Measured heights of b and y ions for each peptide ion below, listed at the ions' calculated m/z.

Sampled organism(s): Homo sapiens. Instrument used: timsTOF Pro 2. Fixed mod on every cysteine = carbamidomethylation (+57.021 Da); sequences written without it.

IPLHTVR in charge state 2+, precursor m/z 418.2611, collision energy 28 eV
375.235	558	y_3
461.287	518	b_4
512.294	749	y_4
625.378	522	y_5
722.431	999	y_6

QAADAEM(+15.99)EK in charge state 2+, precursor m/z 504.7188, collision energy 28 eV
423.191	999	y_3
623.271	479	y_5
738.297	582	y_6
809.335	293	y_7
880.372	433	y_8

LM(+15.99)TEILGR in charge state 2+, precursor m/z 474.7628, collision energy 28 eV
261.127	585	b_2
345.224	459	y_3
458.309	324	y_4
587.351	635	y_5
688.399	999	y_6
835.434	463	y_7

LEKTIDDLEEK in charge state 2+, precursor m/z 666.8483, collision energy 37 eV
243.134	274	b_2
371.229	510	b_3
472.277	369	b_4
518.282	570	y_4
585.361	459	b_5
633.309	600	y_5
700.388	412	b_6
748.336	497	y_6
815.415	394	b_7
861.420	184	y_7
962.468	999	y_8
1057.541	287	b_9
1090.563	459	y_9
1219.605	291	y_10

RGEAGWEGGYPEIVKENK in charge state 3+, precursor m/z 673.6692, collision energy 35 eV
422.191	316	b_8(2+)
450.702	999	b_9(2+)
471.231	547	b_5
478.774	656	y_8(2+)
518.293	407	y_4
532.233	606	b_10(2+)
580.760	108	b_11(2+)
617.362	601	y_5
657.310	832	b_6
730.446	579	y_6
786.353	457	b_7
815.405	863	b_15(2+)
859.488	344	y_7
879.926	488	b_16(2+)
900.396	99	b_9
936.947	995	b_17(2+)
956.541	547	y_8
1063.459	253	b_10
1289.555	448	b_12

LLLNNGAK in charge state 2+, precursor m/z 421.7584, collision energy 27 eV
218.150	87	y_2
227.175	146	b_2
275.171	66	y_3
340.259	46	b_3
389.214	155	y_4
503.257	304	y_5
616.341	999	y_6
729.425	220	y_7

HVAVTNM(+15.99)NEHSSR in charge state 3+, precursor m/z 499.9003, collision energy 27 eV
308.172	673	b_3
349.183	595	y_3
385.187	595	b_7(2+)
407.240	469	b_4
486.242	204	y_4
546.230	430	y_9(2+)
595.765	652	y_10(2+)
622.331	339	b_6
631.283	999	y_11(2+)
680.817	465	y_12(2+)
729.327	434	y_6
883.409	400	b_8
1012.452	282	b_9
1091.453	217	y_9

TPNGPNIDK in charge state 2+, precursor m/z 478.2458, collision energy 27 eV
199.108	919	b_2
262.140	352	y_2
370.172	547	b_4
375.224	312	y_3
467.225	743	b_5
581.268	316	b_6
586.320	312	y_5
643.341	471	y_6
694.352	248	b_7
757.384	703	y_7
809.379	352	b_8
854.437	999	y_8